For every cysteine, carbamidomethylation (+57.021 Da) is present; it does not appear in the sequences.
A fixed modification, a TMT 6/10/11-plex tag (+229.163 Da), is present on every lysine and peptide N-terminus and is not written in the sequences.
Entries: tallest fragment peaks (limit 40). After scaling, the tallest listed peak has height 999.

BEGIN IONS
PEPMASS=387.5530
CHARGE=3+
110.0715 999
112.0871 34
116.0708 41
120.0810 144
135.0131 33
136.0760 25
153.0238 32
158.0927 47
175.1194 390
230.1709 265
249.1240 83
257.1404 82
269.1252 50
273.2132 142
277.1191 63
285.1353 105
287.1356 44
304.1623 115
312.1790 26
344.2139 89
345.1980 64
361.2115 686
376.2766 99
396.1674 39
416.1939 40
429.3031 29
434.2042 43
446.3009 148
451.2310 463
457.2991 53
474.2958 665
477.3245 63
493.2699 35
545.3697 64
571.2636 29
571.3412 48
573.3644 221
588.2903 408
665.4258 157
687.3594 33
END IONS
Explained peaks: 110.0715 is Imm-H, 112.0871 is Imm-R-NH3, 120.0810 is Imm-F, 158.0927 is y1-NH3, 175.1194 is y1, 230.1709 is tag ion, 249.1240 is int(FE-CO), 257.1404 is int(HF-CO), 277.1191 is int(FE), 285.1353 is int(HF), 287.1356 is y2-NH3, 304.1623 is y2, 361.2115 is b1, 434.2042 is y3-NH3, 446.3009 is a2, 451.2310 is y3, 474.2958 is b2, 545.3697 is a3, 571.2636 is y4-NH3, 573.3644 is b3, 588.2903 is y4, 687.3594 is y5
Candidate sequences:
1. MLVHFER (firm, 99%)
Modified residues: only the fixed ones
Calculated mass: 1159.6375 Da
Precursor error: -0.3 ppm
Matched intensity: 83%
Backbone bonds with an ion: 6 of 6
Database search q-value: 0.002
Organism: Homo sapiens
Order not fixed by the main ion series: none

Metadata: This sample is of Homo sapiens origin. Proteins were subjected to digestion with trypsin. Tandem mass spectra were obtained on Q Exactive HF-X. The software merged each recognised isotope cluster into one peak at charge 1.